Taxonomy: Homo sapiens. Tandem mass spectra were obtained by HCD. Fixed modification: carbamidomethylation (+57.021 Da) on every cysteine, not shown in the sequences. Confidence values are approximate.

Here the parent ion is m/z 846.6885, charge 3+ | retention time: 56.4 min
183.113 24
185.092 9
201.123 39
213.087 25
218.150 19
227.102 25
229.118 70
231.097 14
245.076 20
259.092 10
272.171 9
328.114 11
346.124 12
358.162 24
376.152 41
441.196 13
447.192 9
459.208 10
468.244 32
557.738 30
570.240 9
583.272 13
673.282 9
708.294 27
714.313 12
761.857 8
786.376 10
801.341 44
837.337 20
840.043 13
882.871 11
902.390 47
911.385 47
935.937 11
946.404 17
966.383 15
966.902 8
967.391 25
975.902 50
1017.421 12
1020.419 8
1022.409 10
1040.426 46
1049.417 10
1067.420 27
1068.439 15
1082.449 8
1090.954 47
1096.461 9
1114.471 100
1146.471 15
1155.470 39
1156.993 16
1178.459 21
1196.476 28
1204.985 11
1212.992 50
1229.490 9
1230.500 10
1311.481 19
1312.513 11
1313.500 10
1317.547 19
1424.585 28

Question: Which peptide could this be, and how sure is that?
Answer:
1. LDETEEGYRSEDPDTSMDSYAK (0.99)

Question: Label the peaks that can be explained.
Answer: 218.15 -> y2+, 468.24 -> y4+, 583.27 -> y5+, 714.31 -> y6+, 801.34 -> y7+, 902.39 -> y8+, 1017.42 -> y9+, 1114.47 -> y10+, 557.74 -> y10++, 1229.49 -> y11+, 882.87 -> y15++, 911.39 -> y16++, 975.90 -> y17++, 1040.43 -> y18++, 1090.95 -> y19++, 1155.47 -> y20++, 1212.99 -> y21++, 229.12 -> b2+, 358.16 -> b3+, 459.21 -> b4+, 1424.59 -> b12+, 1196.48 -> b21++, 1096.46 -> y10-H2O+, 966.90 -> y17-H2O++, 967.39 -> y17-NH3++, 1146.47 -> y20-H2O++, 441.20 -> b4-H2O+, 570.24 -> b5-H2O+, 201.12 -> a2+, 185.09 -> int. DP-CO, 213.09 -> int. DP, 231.10 -> int. ET, 245.08 -> int. DE, 259.09 -> int. EE, 328.11 -> int. DPD, 346.12 -> int. DET, 1230.50 -> y11+ 13C

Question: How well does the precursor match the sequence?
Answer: Computed m/z 846.6869, giving +1.9 ppm error.